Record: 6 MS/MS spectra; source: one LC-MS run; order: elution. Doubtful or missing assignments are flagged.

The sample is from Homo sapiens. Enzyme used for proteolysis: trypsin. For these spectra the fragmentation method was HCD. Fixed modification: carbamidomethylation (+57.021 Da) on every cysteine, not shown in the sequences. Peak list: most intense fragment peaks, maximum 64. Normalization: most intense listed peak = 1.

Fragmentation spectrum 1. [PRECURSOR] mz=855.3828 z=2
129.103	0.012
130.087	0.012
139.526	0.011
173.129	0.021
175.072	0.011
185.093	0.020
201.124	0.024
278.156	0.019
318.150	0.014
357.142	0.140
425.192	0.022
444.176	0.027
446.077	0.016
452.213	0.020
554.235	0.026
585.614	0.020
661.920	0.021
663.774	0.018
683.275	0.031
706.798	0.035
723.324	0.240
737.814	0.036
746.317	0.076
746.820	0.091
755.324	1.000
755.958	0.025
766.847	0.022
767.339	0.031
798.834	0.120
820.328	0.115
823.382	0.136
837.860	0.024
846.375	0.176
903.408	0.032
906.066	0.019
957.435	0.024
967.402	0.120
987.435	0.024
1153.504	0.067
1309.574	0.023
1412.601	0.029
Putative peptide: LSPSGDSVFHEEM[+15.9949]MK
Est. probability: 90%
Other candidates: LSPSGDSVFHEEMM[+15.9949]K - 10%
Too few site-determining ions to place the modification firmly.
Chemical formula: C72H112N18O26S2
Intensity explained: 88%
Source protein: Tubby-related protein 3 (TULP3, O75386)
Residues whose order the peaks leave open: S4-D6, S7-V8, M14-K15
Peak labels (best match): 129.10: y1-H2O+; 130.09: y1-NH3+; 173.13: a2+; 185.09: SP internal; 201.12: b2+; 278.16: y2+; 357.14: PSGD internal; 425.19: y3+; 444.18: PSGDS internal; 554.24: y4+; 683.28: y5+; 706.80: y12++; 723.32: y13-CH4SO++; 746.32: y13-H2O++; 746.82: y13-NH3++; 755.32: y13++; 798.83: y14++; 820.33: y6+; 823.38: prec-CH4SO++; 846.38: prec-H2O++; 903.41: y7-CH4SO+; 967.40: y7+; 1153.50: y9+; 1412.60: y12+

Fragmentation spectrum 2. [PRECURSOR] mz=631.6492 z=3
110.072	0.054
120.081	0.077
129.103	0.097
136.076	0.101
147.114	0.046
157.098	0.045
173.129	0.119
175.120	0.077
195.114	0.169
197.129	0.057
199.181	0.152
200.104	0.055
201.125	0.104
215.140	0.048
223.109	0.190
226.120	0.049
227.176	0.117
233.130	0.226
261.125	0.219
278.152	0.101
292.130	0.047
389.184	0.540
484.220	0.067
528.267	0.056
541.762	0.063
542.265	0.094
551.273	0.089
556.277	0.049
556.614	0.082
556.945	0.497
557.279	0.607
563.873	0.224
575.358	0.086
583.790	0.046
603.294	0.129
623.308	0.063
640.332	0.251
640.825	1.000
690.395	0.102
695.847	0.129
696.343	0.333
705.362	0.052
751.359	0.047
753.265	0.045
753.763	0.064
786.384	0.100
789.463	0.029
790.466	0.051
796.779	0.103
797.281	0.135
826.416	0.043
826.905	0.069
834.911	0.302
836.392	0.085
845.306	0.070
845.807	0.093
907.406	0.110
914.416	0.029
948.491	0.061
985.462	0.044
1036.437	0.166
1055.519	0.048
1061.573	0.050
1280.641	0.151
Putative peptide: [-17.0265]-QIPYQPQNNHDSLLSR
Est. probability: 90%
Chemical formula: C82H125N25O27
Intensity explained: 48%
Source protein: Tubby-related protein 3 (TULP3, O75386)
Residues whose order the peaks leave open: Q1-I2, Y4-Q5, P6-Q7, N8-D11, S12-S15
Peak labels: 110.07: H immonium; 136.08: Y immonium; 175.12: y1+; 197.13: a2+; 389.18: PYQ internal; 528.27: y9++; 556.95: y14+++; 557.28: y14+++ 13C; 575.36: y5+; 640.83: y11++; 695.85: y12-H2O++; 696.34: y12-NH3++; 786.38: y13++; 834.91: y14++; 1055.52: y9+; 1280.64: y11+

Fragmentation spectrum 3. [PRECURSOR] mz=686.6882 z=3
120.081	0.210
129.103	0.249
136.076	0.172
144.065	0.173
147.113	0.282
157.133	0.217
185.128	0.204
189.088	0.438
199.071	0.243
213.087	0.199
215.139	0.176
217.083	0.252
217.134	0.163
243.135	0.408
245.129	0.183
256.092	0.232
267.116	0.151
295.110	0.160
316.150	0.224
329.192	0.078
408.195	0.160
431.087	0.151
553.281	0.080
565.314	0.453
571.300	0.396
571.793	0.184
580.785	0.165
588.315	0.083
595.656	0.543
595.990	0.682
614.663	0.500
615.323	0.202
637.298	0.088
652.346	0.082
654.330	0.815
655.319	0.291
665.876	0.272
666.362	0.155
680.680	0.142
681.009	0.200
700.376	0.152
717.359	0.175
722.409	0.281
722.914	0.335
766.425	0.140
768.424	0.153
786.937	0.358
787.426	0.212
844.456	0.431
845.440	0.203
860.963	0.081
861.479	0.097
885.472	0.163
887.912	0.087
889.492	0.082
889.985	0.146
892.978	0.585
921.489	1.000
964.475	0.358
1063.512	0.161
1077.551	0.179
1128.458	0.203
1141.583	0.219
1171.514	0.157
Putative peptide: DTGPDELRPMLAQNLM[+15.9949]LK
Est. probability: 55%
Other candidates: DTGPDELRPM[+15.9949]LAQNLMLK - 35%
Too few site-determining ions to place the modification firmly.
Source protein: WD repeat-containing protein 19 (WDR19, Q8NEZ3)
Peak labels (best match): 129.10: y1-H2O+; 147.11: y1+; 189.09: a2+; 199.07: b2-H2O+; 217.08: b2+; 256.09: b3-H2O+; 595.66: y15+++; 595.99: y15+++ 13C; 614.66: y16+++; 665.88: y11++; 680.68: prec-H2O+++; 681.01: prec-NH3+++; 722.41: y12++; 722.91: y12++ 13C; 786.94: y13++; 844.46: y14++; 889.49: y16-CH4SO++; 892.98: y15++; 921.49: y16++

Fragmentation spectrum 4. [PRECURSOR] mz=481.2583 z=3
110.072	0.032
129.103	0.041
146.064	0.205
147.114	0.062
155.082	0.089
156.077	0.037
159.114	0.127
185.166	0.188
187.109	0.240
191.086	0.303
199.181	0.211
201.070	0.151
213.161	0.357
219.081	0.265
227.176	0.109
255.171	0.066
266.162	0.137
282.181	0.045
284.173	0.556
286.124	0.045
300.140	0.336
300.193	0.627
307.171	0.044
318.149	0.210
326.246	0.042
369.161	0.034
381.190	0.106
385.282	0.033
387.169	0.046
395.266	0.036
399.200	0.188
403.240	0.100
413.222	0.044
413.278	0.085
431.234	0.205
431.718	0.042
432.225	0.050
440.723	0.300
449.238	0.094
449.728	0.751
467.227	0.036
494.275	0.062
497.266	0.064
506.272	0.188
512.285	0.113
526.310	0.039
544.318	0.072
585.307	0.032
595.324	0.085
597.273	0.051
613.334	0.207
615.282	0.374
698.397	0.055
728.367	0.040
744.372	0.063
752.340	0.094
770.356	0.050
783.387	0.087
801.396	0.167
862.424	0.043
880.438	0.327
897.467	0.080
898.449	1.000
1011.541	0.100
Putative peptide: MSVIIPGMTLN[+0.9840]HK
Est. probability: 99%
Chemical formula: C63H108N16O18S2
Intensity explained: 90%
Source protein: Tubby-related protein 3 (TULP3, O75386)
Residues whose order the peaks leave open: M1-S2
Peak labels: 110.07: H immonium; 129.10: y1-H2O+; 147.11: y1+; 155.08: PG internal; 159.11: SV-CO internal; 185.17: VI-CO internal; 187.11: SV internal; 191.09: a2+; 199.18: II-CO internal; 201.07: b2-H2O+; 213.16: VI internal; 219.08: b2+; 227.18: II internal; 266.16: y2-H2O+; 282.18: SVI-H2O internal; 284.17: y2+; 286.12: PGM internal; 300.14: b3-H2O+; 300.19: SVI internal; 307.17: y5++; 318.15: b3+; 326.25: VII internal; 381.19: y3-H2O+; 387.17: PGMT internal; 399.20: y3+; 403.24: a4+; 413.22: b4-H2O+; 413.28: SVII internal; 431.23: b4+; 440.72: y8-H2O++; 449.73: y8++; 467.23: TLN[+0.9840]H internal; 494.28: y4-H2O+; 497.27: y9-H2O++; 506.27: y9++; 512.29: y4+; 526.31: b5-H2O+; 544.32: b5+; 595.32: y5-H2O+; 613.33: y5+; 615.28: PGMTLN[+0.9840] internal; 698.40: b7+; 744.37: y6+; 783.39: y7-H2O+; 801.40: y7+; 880.44: y8-H2O+; 898.45: y8+; 1011.54: y9+

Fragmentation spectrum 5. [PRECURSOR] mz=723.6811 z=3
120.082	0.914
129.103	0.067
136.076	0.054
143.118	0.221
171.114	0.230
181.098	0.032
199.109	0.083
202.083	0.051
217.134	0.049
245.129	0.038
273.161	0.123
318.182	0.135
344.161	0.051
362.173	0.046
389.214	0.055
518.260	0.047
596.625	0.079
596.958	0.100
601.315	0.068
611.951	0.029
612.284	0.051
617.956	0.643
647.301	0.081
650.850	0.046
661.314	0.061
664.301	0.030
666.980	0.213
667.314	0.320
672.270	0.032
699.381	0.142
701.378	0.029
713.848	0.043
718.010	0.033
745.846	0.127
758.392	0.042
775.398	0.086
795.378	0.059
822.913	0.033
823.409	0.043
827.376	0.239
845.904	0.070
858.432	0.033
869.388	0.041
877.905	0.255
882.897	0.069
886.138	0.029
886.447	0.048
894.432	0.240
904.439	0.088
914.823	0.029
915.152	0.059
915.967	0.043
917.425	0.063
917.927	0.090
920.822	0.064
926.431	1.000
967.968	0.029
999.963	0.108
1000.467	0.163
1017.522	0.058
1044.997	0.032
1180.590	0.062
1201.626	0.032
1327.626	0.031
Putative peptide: GLFPTYYM[+15.9949]YLEKEENQK
Est. probability: 99%
Chemical formula: C100H145N21O31S
Intensity explained: 82%
Source protein: Tubby-related protein 3 (TULP3, O75386)
Residues whose order the peaks leave open: G1-L2, N15-K17
Peak labels: 120.08: F immonium; 129.10: y1-H2O+; 136.08: Y immonium; 143.12: a2+; 171.11: b2+; 181.10: PT-H2O internal; 199.11: PT internal; 217.13: FP-CO internal; 245.13: FP internal; 318.18: b3+; 344.16: PTY-H2O internal; 362.17: PTY internal; 389.21: y3+; 518.26: y4+; 617.96: y14+++; 647.30: y5+; 666.98: y15+++; 667.31: y15+++ 13C; 672.27: PTYYM[+15.9949] internal; 713.85: y11-CH4SO++; 718.01: prec-NH3+++; 745.85: y11++; 775.40: y6+; 795.38: y12-CH4SO++; 827.38: y12++; 845.90: y13-CH4SO++; 869.39: y13-NH3++; 877.91: y13++; 894.43: y14-CH4SO++; 904.44: y7+; 917.43: y14-H2O++; 917.93: y14-H2O++ 13C; 926.43: y14++; 967.97: y15-CH4SO++; 999.96: y15++; 1000.47: y15++ 13C; 1017.52: y8+; 1180.59: y9+; 1327.63: y10+

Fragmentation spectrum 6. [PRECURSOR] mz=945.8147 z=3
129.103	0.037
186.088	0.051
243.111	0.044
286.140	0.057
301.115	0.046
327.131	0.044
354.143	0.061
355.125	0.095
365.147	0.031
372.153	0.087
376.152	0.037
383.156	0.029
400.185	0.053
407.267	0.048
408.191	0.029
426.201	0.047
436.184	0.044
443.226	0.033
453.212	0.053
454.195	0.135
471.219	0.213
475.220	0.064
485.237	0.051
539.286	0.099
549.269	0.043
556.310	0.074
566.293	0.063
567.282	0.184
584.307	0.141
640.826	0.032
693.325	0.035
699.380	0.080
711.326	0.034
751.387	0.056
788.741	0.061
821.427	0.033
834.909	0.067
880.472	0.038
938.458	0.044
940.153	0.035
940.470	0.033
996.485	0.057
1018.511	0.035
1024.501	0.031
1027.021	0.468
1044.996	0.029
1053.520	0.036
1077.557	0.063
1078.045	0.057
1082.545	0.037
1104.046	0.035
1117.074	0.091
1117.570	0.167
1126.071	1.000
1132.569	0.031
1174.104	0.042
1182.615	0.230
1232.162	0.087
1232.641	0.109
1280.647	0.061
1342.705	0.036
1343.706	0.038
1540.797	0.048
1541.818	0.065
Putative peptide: ANGEVLPTPGQETPTPIHDLSASDFLK at M+1
Est. probability: 90%
Chemical formula: C125H196N32O43
Intensity explained: 70%
Source protein: LysM and putative peptidoglycan-binding domain-containing protein 1 (LYSMD1, Q96S90)
Residues whose order the peaks leave open: A1-N2, P7-T8, P9-E12, P14-T15, P16-I17, H18-S21, A22-D24, F25-K27
Peak labels: 129.10: y1-H2O+; 186.09: b2+; 243.11: b3+; 286.14: GEV internal; 301.12: NGE internal; 354.14: b4-H2O+; 355.13: b4-NH3+; 372.15: b4+; 400.19: NGEV internal; 407.27: y3+; 443.23: a5+; 453.21: b5-H2O+; 454.20: b5-NH3+; 471.22: b5+; 556.31: a6+; 566.29: b6-H2O+; 567.28: b6-NH3+; 584.31: b6+; 821.43: y15++; 1018.51: y19-NH3++; 1027.02: y19++; 1078.05: b21++; 1117.07: y21-H2O++; 1117.57: y21-H2O++ 13C; 1126.07: y21++; 1132.57: y10+; 1174.10: y22-NH3++; 1182.62: y22++; 1342.71: y12+; 1343.71: y12+ 13C; 1540.80: y14+